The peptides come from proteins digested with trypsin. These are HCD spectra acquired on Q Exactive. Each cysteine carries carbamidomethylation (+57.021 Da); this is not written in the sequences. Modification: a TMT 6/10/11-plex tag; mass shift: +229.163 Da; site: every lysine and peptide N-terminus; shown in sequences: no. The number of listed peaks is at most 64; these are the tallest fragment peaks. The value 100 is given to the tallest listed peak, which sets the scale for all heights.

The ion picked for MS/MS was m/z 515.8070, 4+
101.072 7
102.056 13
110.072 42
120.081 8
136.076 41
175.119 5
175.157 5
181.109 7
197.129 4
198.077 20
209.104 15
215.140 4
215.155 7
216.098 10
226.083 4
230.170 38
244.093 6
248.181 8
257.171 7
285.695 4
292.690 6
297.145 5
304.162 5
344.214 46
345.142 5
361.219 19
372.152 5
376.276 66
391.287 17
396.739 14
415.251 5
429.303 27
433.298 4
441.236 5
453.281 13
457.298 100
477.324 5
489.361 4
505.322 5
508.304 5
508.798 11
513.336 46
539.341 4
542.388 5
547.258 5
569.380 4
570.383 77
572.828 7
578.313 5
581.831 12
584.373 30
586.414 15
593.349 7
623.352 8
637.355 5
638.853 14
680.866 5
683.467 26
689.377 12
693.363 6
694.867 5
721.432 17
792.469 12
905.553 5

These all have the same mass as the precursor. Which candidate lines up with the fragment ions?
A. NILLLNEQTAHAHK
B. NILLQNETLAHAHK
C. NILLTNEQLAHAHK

C: NILLTNEQLAHAHK. Matches (b and y ions) = 14 for A, 16 for B and 18 for C.

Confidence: 0.99
Identified fragments: {"y1 +K": 376.28, "y2 +H": 513.34, "y2++": 257.17, "y3 +A": 584.37, "y3++": 292.69, "y4 +H": 721.43, "y4++": 361.22, "y5 +A": 792.47, "y5++": 396.74, "y6 +L": 905.55, "y6++": 453.28, "y8++ +EQ": 581.83, "y9++ +N": 638.85, "y10++ +T": 689.38, "b1 +N": 344.21, "b2 +I": 457.30, "b3 +L": 570.38, "b4 +L": 683.47, "y7-NH3++": 508.80, "y8-H2O++": 572.83, "y10-NH3++": 680.87, "a2": 429.30, "a3": 542.39, "internal AH-CO": 181.11, "internal LT-H2O": 197.13, "internal AH": 209.10, "internal LT": 215.14, "internal TN": 216.10, "internal NE-H2O": 226.08, "internal NE": 244.09, "internal TNE": 345.14, "internal NEQ": 372.15, "Q immonium": 101.07, "E immonium": 102.06, "H immonium": 110.07, "cleaved tag": 230.17}